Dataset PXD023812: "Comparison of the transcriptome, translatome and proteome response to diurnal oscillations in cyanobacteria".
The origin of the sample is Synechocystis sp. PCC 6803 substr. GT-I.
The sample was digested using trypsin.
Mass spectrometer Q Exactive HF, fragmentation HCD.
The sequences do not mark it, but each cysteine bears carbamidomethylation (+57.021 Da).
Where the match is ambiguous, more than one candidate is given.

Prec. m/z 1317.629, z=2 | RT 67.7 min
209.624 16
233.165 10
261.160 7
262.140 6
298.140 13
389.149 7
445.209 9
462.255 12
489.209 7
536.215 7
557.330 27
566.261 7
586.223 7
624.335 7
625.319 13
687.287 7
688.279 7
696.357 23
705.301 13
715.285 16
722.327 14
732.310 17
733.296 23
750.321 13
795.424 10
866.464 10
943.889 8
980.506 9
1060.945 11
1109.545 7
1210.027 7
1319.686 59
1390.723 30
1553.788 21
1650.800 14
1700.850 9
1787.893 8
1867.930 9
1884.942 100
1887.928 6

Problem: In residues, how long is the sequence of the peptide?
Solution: The peptide is 24 residues long.

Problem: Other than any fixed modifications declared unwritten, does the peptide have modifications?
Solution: No, nothing to report.

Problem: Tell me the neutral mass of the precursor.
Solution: First m/z − 1.00728, then × 2: 2633.243 Da.

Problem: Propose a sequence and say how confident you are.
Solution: FNSGTGWPSFYAPLENAVAYTVDK
Match confidence: very high, 99%

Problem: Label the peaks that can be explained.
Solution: 262.140 = y2; 389.149 = b4-NH3; 462.255 = y4; 489.209 = b5-H2O; 566.261 = int PSFYA; 624.335 = int PLENAV; 625.319 = y5; 696.357 = y6; 722.327 = a7; 732.310 = b7-H2O; 733.296 = b7-NH3; 750.321 = b7; 795.424 = y7; 866.464 = y8; 980.506 = y9; 1109.545 = y10; 1319.686 = y12; 1390.723 = y13; 1553.788 = y14; 1700.850 = y15; 1787.893 = y16; 1867.930 = y17-NH3; 1884.942 = y17